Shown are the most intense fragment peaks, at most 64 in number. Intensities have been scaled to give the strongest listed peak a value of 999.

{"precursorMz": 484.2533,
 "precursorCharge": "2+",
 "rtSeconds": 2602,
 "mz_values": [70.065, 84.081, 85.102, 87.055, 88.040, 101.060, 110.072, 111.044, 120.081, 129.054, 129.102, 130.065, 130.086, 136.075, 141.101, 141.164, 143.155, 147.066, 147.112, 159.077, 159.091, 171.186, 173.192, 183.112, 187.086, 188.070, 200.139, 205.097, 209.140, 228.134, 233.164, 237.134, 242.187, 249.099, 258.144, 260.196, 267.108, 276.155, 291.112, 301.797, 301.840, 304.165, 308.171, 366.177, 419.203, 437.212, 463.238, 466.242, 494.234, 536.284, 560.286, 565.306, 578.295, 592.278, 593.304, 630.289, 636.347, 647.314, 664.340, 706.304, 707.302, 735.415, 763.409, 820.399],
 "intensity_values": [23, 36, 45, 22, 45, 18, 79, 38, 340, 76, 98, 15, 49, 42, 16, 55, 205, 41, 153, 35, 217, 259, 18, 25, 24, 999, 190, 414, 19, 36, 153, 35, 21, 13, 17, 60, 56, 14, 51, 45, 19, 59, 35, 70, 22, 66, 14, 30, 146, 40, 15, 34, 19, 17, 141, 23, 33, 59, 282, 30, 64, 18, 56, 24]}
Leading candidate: NIEHVAVW (98%)
Elemental formula: C45H66N12O12 | Precursor mass error: -0.3 ppm | Explained intensity: 37% | From protein: Alpha-galactosidase (SMACR_05810, A0A8S8ZLT1) | Protein positions: 414-421 | Taxon: Sordaria macrospora | Observed mass: 966.492 Da | Specificity: one end was not made by the enzyme | Order not shown by the fragments: N1-I2, E3-H4
Ions assigned:
* 205.097 = y1
* 664.340 = b6
* 159.091 = imm. W
* 200.139 = a2
* 494.234 = b4
* 593.304 = b5
* 110.072 = imm. H
* 366.177 = internal EHV
* 437.212 = internal EHVA
* 304.165 = y2
* 647.314 = b6-NH3
* 763.409 = b7
* 228.134 = b2
* 308.171 = internal HVA
* 565.306 = a5
* 636.347 = a6
* 466.242 = a4
* 187.086 = y1-H2O
* 87.055 = a1
* 735.415 = a7

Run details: The analysed material came from Sordaria macrospora. Experimental condition: strain: R19027 (wild type); genotype: wild type; genome: PRJNA391581; material: mycelium; time: 7 days; medium: BMM liquid medium; method: trypsin digestion, pH 8. Proteins were subjected to digestion with trypsin.